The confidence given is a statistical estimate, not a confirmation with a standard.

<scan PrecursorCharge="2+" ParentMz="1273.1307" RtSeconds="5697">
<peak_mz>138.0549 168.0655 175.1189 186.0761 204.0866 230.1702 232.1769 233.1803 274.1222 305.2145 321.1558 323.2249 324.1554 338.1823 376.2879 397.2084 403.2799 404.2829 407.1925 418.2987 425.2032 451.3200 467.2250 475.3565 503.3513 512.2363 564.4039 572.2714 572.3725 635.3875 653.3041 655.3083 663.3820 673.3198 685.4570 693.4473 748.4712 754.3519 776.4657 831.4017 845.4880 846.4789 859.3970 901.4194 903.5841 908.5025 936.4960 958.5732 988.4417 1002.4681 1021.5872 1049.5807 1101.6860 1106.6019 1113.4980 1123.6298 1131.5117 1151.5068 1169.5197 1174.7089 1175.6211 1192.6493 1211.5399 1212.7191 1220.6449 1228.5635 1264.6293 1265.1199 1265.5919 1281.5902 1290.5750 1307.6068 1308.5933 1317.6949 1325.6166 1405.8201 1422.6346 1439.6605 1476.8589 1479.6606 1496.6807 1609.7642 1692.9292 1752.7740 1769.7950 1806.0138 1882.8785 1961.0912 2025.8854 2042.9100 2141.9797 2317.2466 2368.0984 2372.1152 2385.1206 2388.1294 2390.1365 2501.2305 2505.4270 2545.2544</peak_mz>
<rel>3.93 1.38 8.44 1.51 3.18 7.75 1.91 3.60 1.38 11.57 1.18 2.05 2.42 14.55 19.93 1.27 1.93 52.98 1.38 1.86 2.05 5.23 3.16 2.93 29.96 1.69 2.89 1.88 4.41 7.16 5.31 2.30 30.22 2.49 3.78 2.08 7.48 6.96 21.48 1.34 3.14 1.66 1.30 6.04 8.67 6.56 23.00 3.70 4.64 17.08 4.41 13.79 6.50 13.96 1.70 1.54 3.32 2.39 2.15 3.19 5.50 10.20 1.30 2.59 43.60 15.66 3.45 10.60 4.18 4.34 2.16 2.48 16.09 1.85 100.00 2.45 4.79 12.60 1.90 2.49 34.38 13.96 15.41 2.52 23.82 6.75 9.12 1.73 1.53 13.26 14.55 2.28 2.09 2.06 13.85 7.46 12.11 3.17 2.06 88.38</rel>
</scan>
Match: [TMTpro]-VVC[Carbamidomethyl]IC[Carbamidomethyl]LGNPPETFTWEYR (near certain, 99%)
Mods: a TMTpro tag on the N-terminus, carbamidomethylation on C3 and carbamidomethylation on C5
Precursor error: +0.1 ppm
Bond coverage: 17 of 17
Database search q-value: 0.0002
Species: Rattus norvegicus
Measured neutral mass: 2544.247 Da
Stretches of unproven order: none
Fragment matches:
ion	m/z
y1	175.1189
y2	338.1823
y3	467.2250
y4	653.3041
y5	754.3519
y6	901.4194
y7	1002.4681
y8	1131.5117
y9	1228.5635
y10	1325.6166
y11	1439.6605
y12	1496.6807
y13	1609.7642
y14	1769.7950
y15	1882.8785
y16	2042.9100
y17	2141.9797
b1	404.2829
b2	503.3513
b3	663.3820
b4	776.4657
b5	936.4960
b6	1049.5807
b7	1106.6019
b8	1220.6449
b9	1317.6949
y2-NH3	321.1558
y8-H2O	1113.4980
y9-NH3	1211.5399
y10-H2O	1307.6068
y10-NH3	1308.5933
y11-NH3	1422.6346
y12-NH3	1479.6606
y14-NH3	1752.7740
y16-NH3	2025.8854
a1	376.2879
a2	475.3565
a3	635.3875
a4	748.4712
a5	908.5025
a6	1021.5872
a8	1192.6493
prec	2545.2544
C[Carbamidomethyl]I internal	274.1222
PPE internal	324.1554
PPET internal	425.2032
PPETF internal	572.2714
PPETFT internal	673.3198
cleaved tag	305.2145

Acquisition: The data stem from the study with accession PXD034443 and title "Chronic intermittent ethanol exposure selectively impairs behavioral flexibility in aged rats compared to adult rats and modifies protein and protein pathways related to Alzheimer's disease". The sample was sourced from Rattus norvegicus. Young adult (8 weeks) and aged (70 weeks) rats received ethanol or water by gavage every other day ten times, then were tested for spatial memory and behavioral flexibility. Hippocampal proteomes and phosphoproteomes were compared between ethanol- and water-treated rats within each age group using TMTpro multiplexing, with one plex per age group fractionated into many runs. The digest was prepared with trypsin. These spectra were measured on Q Exactive HF.